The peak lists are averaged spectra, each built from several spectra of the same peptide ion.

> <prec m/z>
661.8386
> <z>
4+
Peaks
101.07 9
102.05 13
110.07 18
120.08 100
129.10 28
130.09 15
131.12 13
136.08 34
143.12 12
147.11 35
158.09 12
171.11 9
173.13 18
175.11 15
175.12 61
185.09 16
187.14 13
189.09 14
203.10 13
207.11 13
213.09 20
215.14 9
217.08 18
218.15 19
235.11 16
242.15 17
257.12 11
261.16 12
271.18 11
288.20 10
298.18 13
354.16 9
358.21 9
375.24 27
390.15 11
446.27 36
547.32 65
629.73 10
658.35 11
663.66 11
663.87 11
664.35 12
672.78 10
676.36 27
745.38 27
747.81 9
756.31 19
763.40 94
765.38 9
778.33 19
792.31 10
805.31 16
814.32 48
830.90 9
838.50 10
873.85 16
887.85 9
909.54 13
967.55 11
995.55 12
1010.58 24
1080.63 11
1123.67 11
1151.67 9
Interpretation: IQQQQDIDNGRLPDFISETASIR [90%]
Mods: none
Formula: C112H182N34O40
Calculated mass: 2643.3253 Da
Intensity explained: 50%
Residues whose order the peaks leave open: I1-Q2, Q3-I16
Assigned peaks: 101.07 [immonium Q], 102.05 [immonium E], 120.08 [immonium F], 158.09 [y1-NH3], 175.12 [y1], 185.09 [internal PD-CO], 189.09 [internal SE-CO], 213.09 [internal PD], 217.08 [internal SE], 242.15 [b2], 257.12 [internal QQ], 261.16 [internal FI], 271.18 [y2-NH3], 288.20 [y2], 358.21 [y3-NH3], 375.24 [y3], 446.27 [y4], 547.32 [y5], 658.35 [y6-H2O], 676.36 [y6], 745.38 [y7-H2O], 763.40 [y7]

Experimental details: Sample species: Escherichia coli. The fragmentation method was HCD.